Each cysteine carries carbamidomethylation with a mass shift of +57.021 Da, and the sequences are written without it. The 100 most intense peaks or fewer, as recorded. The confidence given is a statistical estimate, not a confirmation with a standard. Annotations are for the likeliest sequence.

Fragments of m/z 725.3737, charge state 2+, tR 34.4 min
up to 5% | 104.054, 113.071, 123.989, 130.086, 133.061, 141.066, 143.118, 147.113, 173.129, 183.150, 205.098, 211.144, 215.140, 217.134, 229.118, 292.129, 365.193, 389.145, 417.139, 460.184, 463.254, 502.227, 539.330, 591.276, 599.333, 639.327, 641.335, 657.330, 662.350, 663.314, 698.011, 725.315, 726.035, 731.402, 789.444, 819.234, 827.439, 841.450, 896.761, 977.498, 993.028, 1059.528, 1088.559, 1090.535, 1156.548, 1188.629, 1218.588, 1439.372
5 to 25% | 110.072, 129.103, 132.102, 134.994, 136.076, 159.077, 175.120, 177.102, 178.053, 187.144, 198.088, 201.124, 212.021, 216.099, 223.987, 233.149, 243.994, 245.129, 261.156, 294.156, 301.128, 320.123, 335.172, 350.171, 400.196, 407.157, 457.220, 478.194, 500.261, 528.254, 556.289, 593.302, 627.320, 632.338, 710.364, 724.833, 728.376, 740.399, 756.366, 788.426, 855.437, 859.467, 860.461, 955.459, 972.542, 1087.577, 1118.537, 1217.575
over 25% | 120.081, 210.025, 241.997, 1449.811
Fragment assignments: 110.072 (immonium H), 120.081 (immonium F), 132.102 (y1), 136.076 (immonium Y), 141.066 (b2-H2O), 159.077 (b2), 198.088 (b3-H2O), 215.140 (y2-H2O), 216.099 (b3), 233.149 (y2), 292.129 (internal SGF), 294.156 (internal GVH), 320.123 (internal GFD), 365.193 (internal AGVH), 400.196 (internal VHY), 407.157 (internal SGFD), 457.220 (internal GVHY), 460.184 (b5-H2O), 478.194 (b5), 591.276 (b6), 632.338 (y5), 731.402 (y6), 788.426 (y7), 841.450 (y8-H2O), 859.467 (y8), 955.459 (b10), 972.542 (y9), 1087.577 (y10), 1090.535 (a11), 1118.537 (b11), 1217.575 (b12), 1218.588 (b12 iso1)
Likeliest peptide: ASGFDLAGVHYVTL
Posterior probability: 0.99
Modifications: none
Calculated mass: 1448.7300 Da
Error: +2.0 ppm
Intensity explained: 35%
Bonds covered: 12 of 13
From protein: Profilin (ACA1_396950, L8HBF6)
Location: 58-71
Taxon: Acanthamoeba castellanii
Measured neutral mass: 1448.733 Da
Peptide ends: one end was not made by the enzyme
Residues whose order the peaks leave open: A1-S2

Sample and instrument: The sample is from Acanthamoeba castellanii str. Neff. The digesting enzyme was trypsin.